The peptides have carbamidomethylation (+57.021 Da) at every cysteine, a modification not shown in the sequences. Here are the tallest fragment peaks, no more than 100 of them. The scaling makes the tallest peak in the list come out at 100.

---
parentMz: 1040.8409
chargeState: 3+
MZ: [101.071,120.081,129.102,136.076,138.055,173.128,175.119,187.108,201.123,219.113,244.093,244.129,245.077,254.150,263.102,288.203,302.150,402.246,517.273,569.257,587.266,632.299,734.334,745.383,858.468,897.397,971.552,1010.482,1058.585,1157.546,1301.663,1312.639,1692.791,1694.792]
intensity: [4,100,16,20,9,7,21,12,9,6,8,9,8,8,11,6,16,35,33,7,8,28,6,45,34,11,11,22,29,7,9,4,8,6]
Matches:
1. DVDKEFYLFATVFDENESLLLDDNIR [99%]
Calculated mass: 3119.4975 Da
Precursor mass error: +1.1 ppm
Matched intensity: 89%
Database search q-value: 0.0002
Order taken from the database: D1-E5, A10-V12, F13-E15, N16-E17
Assigned peaks: immonium F = 120.081; immonium Y = 136.076; TV-28 internal = 173.128; y1 = 175.119; a2 = 187.108; TV internal = 201.123; FA internal = 219.113; EN internal = 244.093; DK internal = 244.129; DE internal = 245.077; FD internal = 263.102; y2 = 288.203; y3 = 402.246; y4 = 517.273; b5-18 = 569.257; b5 = 587.266; y5 = 632.299; b6 = 734.334; y6 = 745.383; y7 = 858.468; b7 = 897.397; y8 = 971.552; b8 = 1010.482; y9 = 1058.585; b9 = 1157.546; y11 = 1301.663; y14 = 1692.791

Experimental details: The sample was prepared from Rattus norvegicus. Sample details: method: nanoLC-MS/MS, data-dependent acquisition, label-free. Digestion was done with trypsin.